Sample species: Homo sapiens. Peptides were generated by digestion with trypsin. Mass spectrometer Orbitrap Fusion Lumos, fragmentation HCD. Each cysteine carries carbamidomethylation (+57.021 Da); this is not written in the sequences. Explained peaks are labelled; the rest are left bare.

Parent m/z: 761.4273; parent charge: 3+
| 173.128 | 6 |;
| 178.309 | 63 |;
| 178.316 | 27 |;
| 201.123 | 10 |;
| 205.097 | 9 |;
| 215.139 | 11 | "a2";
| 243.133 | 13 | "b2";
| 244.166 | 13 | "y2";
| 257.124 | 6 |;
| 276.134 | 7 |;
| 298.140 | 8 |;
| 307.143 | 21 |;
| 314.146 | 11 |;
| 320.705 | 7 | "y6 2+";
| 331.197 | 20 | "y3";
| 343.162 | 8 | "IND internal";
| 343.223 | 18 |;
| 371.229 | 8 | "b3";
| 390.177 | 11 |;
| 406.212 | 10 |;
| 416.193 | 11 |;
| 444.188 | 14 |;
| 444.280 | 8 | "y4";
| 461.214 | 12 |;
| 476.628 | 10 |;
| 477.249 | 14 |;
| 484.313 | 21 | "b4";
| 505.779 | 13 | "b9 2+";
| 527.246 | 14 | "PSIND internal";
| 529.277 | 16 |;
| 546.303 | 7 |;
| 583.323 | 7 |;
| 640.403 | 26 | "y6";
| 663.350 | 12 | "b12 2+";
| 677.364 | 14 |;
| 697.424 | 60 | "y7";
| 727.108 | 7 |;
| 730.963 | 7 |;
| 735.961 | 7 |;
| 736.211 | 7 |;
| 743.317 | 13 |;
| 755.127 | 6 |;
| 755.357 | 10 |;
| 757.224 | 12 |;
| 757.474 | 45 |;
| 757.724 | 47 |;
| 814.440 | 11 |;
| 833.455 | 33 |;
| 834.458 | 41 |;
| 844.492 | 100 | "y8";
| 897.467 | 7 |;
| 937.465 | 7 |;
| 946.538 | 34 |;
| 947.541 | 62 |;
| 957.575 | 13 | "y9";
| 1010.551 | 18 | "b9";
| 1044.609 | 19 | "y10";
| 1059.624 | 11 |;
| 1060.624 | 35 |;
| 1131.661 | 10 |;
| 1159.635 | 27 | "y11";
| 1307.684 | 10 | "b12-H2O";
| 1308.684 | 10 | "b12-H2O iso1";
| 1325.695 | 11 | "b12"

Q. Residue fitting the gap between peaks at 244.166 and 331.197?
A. Peak-to-peak difference 87.031; matches serine (S), residue mass 87.032.

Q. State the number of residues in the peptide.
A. A total of 21 residues.

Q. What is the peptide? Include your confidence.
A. IEKLPSINDLDSIFGPVLSPK - 0.99
Probably co-isolated: FGANAILGVSLAVCK/2 at m/z 760.42, with b2 205.097, b3 276.134, y2 307.143, b4 390.177, y3 406.212, b5 461.214, y4 477.249, y6 677.364, y8 833.455, y9 946.538, y10 1059.624